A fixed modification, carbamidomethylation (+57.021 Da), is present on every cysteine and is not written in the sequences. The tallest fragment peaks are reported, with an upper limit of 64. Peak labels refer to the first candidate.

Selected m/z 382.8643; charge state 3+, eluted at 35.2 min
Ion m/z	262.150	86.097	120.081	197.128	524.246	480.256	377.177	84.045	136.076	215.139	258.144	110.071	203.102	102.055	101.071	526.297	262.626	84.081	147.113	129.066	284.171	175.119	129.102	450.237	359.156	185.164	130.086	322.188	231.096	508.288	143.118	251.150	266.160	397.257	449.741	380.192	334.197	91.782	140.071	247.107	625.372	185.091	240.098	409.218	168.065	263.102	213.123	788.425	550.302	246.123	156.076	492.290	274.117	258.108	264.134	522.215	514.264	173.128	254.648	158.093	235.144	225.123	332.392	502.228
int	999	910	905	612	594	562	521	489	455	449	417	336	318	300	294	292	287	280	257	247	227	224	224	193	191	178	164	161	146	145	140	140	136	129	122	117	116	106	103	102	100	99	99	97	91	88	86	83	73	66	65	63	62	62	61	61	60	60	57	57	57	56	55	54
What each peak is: {"147.113": "y1 +K", "284.171": "y2 +H", "397.257": "y3 +L", "526.297": "y4 +E", "625.372": "y5 +V", "788.425": "y6 +Y", "231.096": "b2 +TE", "359.156": "b3 +Q", "522.215": "b4 +Y", "129.102": "y1-18", "130.086": "y1-17", "266.160": "y2-18", "508.288": "y4-18", "254.648": "y4-18(2+)", "449.741": "y7-18(2+)", "450.237": "y7-17(2+)", "514.264": "y8-18(2+)", "203.102": "a2", "380.192": "int(ELH)", "84.045": "immonium E-18", "84.081": "immonium K-17", "86.097": "immonium L/I", "101.071": "immonium Q", "102.055": "immonium E", "110.071": "immonium H", "136.076": "immonium Y"}
First choice: TEQYVELHK
Match probability: 99%
Modifications: none | Chemical formula: C51H79N13O17 | Mass error: -0.5 ppm | Matched intensity: 43% | Cleavages seen: 7 of 8 | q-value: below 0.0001 | Protein: Gephyrin (Gphn, Q8BUV3) | Order not shown by the fragments: T1-E2

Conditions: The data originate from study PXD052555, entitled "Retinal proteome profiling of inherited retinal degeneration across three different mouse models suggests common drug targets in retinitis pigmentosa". Sample: Mus musculus. Frozen retinas ground in liquid nitrogen, lysed in SDC buffer, reduced with TCEP, alkylated with chloroacetamide, digested with Lys-C and trypsin, desalted on C18; label-free DDA LC-MS/MS on Q Exactive, MaxQuant/MaxLFQ quantification. Recorded for this sample: material: retina; genotype: Pde6b rd10 homozygous; health: retinitis pigmentosa model; time: postnatal day 38; setting: dark rearing to postnatal day 28, then cyclic light rearing for 9 days; sex: male. Digestion of the proteins employed trypsin. Tandem mass spectra were obtained on Q Exactive by means of HCD fragmentation.